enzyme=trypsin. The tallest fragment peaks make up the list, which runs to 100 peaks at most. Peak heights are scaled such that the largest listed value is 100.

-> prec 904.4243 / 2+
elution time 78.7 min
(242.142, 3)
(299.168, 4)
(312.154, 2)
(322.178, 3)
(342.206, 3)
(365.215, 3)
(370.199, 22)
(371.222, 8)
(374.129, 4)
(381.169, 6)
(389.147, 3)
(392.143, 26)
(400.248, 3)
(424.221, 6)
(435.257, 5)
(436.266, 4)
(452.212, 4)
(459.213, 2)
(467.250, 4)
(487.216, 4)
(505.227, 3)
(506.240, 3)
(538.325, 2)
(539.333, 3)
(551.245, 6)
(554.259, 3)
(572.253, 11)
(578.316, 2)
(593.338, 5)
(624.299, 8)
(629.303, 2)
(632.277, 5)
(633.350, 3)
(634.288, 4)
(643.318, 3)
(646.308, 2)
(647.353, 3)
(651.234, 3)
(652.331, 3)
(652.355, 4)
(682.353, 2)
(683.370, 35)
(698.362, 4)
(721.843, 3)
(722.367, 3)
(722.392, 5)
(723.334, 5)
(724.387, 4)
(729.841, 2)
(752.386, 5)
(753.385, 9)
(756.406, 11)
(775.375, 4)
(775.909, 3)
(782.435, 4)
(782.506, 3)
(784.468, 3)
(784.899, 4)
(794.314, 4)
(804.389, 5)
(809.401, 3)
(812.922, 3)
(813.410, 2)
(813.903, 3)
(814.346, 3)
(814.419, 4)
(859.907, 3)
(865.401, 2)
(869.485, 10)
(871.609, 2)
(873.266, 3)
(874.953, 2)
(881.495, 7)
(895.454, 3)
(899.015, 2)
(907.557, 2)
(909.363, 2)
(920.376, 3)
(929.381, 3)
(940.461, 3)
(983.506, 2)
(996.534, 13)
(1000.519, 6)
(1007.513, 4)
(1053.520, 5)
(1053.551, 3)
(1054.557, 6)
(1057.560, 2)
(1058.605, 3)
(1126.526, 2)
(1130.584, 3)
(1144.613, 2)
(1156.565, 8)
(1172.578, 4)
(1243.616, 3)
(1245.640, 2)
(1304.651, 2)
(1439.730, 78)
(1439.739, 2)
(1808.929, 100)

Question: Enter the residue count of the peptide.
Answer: Residues: 16.

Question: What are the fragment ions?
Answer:
| m/z | ion |
|---|---|
| 374.129 | b(3)-H2O |
| 392.143 | b(3) |
| 400.248 | y(4) |
| 487.216 | b(4)-H2O |
| 505.227 | b(4) |
| 634.288 | b(5)-H2O |
| 643.318 | y(12)-H2O^2+ |
| 683.370 | y(7) |
| 782.435 | y(8) |
| 794.314 | b(6)-H2O |
| 881.495 | y(9) |
| 996.534 | y(10) |
| 1156.565 | y(11) |

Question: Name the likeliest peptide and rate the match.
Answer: EFDIFC[+57.0215]DVVPDAPVGK
How sure: confident, 99%
Further peaks fit a co-eluting peptide: AIGQPVDAGMLYGTLFR/2 at m/z 904.97, with y(5) 593.338, b(8) 752.386, y(6) 756.406, y(7) 869.485, y(8) 1000.519, y(11) 1243.616, y(13) 1439.730